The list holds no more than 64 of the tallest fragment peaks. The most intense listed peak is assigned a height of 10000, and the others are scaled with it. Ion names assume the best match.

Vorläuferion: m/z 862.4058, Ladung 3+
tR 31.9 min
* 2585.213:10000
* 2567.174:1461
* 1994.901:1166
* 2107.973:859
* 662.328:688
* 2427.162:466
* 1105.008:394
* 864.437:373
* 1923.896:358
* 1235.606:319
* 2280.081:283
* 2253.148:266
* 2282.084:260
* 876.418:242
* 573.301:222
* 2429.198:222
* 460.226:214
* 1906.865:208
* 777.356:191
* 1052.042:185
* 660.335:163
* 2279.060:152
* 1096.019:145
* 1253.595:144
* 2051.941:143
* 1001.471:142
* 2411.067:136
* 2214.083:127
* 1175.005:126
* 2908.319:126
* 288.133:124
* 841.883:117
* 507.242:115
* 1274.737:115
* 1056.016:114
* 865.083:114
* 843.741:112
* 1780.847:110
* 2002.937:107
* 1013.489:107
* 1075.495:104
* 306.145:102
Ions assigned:
mz,ion
662.328,y5
777.356,y6
876.418,y7
1013.489,y8
507.242,y8 2+
1923.896,b17
1075.495,b19 2+
2411.067,b21
1906.865,b17-NH3
2002.937,b18-H2O
2585.213,prec
Leading candidate: (carb)-GAFASLSELHC(cam)DKLHVDPENFR (0.35)
Neutral mass: 2584.196 Da

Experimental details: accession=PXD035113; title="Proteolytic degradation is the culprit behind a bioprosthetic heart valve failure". The analysed material came from Homo sapiens. Digestion was done with trypsin. These spectra were measured on maXis.